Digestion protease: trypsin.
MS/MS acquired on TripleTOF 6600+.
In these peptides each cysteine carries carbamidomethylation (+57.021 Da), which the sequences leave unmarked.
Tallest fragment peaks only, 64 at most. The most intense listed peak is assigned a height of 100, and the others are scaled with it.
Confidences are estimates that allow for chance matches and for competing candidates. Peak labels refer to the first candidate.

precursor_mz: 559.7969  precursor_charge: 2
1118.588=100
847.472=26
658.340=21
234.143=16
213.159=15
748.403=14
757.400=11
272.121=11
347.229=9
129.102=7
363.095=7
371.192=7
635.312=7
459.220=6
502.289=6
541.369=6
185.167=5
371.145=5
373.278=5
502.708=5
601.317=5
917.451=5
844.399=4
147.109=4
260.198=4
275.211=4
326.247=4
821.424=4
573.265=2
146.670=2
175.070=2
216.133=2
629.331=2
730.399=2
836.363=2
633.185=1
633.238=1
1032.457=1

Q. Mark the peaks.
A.
| m/z | ion |
|---|---|
| 275.211 | y2+ +KK |
| 635.312 | y5+ +ACE |
| 748.403 | y6+ +L |
| 847.472 | y7+ +V |
| 502.289 | y9++ +GV |
| 272.121 | b3+ +DGV |
| 371.192 | b4+ +V |
| 844.399 | b8+ |
| 129.102 | y1-H2O+ |
| 730.399 | y6-H2O+ |
| 1118.588 | parent+ |

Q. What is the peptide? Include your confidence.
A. DGVVLACEKK - 99%

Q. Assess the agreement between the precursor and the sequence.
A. We calculate m/z 559.7973, so the error is -0.8 ppm.

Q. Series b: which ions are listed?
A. b3, b4 and b8.

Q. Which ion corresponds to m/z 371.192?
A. The identity of the m/z 371.192 peak is b4+: the first 4 residues (DGVV), charge 1+.